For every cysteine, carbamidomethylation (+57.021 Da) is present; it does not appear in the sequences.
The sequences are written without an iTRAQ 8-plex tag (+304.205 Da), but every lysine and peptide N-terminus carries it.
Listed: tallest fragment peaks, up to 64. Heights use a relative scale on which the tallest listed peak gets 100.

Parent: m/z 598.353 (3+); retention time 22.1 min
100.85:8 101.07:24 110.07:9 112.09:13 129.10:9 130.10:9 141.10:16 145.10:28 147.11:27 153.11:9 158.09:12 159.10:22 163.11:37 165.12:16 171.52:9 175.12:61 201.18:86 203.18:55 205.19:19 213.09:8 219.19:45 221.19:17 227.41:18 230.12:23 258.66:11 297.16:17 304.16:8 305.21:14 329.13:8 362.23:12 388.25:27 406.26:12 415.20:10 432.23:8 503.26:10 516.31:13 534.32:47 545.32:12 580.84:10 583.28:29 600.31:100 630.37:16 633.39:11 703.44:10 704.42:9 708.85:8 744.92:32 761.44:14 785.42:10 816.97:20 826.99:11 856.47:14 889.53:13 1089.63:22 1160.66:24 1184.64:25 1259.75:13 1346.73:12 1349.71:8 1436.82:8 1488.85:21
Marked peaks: 101.07 imm(Q) | 112.09 imm(R-NH3) | 158.09 y1-NH3+ | 175.12 y1+ | 297.16 internal PAQ | 304.16 y2+ | 406.26 b1+ | 415.20 y3-NH3+ | 432.23 y3+ | 503.26 y4+ | 516.31 b2-H2O+ | 534.32 b2+ | 545.32 y7++ | 580.84 y8++ | 583.28 y5-NH3+ | 600.31 y5+ | 630.37 y9++ | 633.39 b3+ | 704.42 b4+ | 761.44 b5+ | 1089.63 y7+ | 1160.66 y8+ | 1259.75 y9+
What it could be:
1. TQVAGKPAQER, 99%
Monoisotopic mass: 1792.0417 Da | Bond coverage: 10 of 10

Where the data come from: Sample origin: Capra hircus. Sample details: strain: Anhui white goat; material: ovary; itraq mix: prepubertal and pubertal ovaries. Digestion protease: trypsin. Spectra from Q Exactive HF.